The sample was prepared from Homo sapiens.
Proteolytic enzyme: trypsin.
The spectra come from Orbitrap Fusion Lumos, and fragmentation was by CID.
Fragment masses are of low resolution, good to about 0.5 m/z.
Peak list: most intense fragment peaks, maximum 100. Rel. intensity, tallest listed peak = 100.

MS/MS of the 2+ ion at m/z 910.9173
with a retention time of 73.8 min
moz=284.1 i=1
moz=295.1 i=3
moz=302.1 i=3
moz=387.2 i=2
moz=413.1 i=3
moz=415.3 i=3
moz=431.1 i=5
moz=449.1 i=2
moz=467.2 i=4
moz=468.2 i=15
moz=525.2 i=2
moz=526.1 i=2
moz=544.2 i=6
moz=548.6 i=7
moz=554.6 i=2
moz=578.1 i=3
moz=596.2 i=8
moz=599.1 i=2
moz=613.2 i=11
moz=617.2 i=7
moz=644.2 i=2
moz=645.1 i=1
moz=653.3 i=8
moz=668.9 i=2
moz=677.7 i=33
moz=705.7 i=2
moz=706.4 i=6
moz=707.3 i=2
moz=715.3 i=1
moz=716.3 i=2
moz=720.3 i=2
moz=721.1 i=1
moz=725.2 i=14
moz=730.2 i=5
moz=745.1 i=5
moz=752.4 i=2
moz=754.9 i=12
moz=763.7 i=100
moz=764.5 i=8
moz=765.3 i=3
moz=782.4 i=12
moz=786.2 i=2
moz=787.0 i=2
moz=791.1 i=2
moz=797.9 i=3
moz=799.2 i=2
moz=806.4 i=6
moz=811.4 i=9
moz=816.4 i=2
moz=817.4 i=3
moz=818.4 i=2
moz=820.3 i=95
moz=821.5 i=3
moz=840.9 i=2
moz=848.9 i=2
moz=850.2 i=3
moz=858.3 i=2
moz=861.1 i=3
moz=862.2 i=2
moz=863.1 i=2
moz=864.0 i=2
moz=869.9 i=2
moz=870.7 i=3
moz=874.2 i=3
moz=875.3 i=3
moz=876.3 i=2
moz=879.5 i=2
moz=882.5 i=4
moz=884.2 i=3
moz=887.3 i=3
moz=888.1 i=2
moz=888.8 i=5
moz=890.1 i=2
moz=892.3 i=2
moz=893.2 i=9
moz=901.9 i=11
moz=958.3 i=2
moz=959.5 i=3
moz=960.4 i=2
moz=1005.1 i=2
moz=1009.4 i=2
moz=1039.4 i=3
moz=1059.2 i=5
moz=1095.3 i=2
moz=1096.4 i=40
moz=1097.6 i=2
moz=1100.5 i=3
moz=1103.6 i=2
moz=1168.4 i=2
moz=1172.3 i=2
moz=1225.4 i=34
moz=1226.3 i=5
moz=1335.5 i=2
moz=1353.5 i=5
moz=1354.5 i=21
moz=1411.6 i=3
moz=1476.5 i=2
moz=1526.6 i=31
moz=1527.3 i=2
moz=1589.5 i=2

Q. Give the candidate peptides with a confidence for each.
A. (tmtpro)-YGQEQWEEGDLY
Confidence in the match: 0.99

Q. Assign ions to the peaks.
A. {"b6": 1096.4, "b7": 1225.4, "b10": 1526.6, "b8": 1354.5, "b1": 468.2, "y6": 725.2, "b4": 782.4, "parent-H2O²⁺": 901.9, "y7-H2O or b5-NH3": 893.2, "b3": 653.3, "y5": 596.2, "y11": 1353.5, "b7 13C": 1226.3, "y4": 467.2, "a5": 882.5, "y8": 1039.4, "y2": 295.1, "b9": 1411.6, "y5-H2O": 578.1, "b6 13C": 1097.6, "y4-H2O": 449.1, "y9": 1168.4}